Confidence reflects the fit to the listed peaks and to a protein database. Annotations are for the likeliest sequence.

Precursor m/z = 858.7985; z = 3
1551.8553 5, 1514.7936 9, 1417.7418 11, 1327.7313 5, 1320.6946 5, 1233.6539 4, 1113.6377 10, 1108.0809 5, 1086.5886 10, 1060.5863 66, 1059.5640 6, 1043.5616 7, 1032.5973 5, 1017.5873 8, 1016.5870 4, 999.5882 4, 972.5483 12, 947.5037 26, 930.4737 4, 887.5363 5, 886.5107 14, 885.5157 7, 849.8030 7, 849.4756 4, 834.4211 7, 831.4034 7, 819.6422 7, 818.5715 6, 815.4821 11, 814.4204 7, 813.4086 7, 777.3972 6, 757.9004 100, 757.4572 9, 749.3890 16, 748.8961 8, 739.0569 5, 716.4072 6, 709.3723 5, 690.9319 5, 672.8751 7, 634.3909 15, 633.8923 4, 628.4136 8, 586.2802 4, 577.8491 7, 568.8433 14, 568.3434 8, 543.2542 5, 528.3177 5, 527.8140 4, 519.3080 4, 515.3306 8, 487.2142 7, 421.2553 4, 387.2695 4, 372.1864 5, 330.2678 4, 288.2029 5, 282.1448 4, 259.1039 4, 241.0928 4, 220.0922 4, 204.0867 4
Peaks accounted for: {"int. PPS": 282.14, "y2": 288.20, "y3": 387.27, "int. IHGL": 421.26, "y4": 515.33, "int. PPSFN": 543.25, "y5": 628.41, "y12^2": 709.37, "y13-H2O^2": 748.90, "y13-NH3^2": 749.39, "y6": 757.46, "y13^2": 757.90, "b6": 777.40, "b7": 834.42, "y7": 885.52, "b8-NH3": 930.47, "b8": 947.50, "y8": 972.55, "a9": 1032.60, "b9-NH3": 1043.56, "b9": 1060.59, "y9": 1086.59, "y10": 1233.65, "y11": 1320.69, "y12": 1417.74, "y13": 1514.79}
First choice: (carb)-QQLNIHGLLPPSFNSQEIQVLR (confidence 99%)
Calculated monoisotopic mass: 2573.3714 Da
Share of listed intensity explained: 60%
Protein: NADP-dependent malic enzyme (ME1, P48163)
Neutral mass: 2573.374 Da

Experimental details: Organism(s): Homo sapiens. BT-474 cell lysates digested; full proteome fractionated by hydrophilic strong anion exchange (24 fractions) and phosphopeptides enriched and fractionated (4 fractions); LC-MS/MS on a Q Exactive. Conditions of this sample: strain: BT-474; material: cultured breast cancer cells; extract: full proteome, hydrophilic strong anion exchange fractionation; fraction: 4. The sample was digested using trypsin. Ions fragmented via HCD.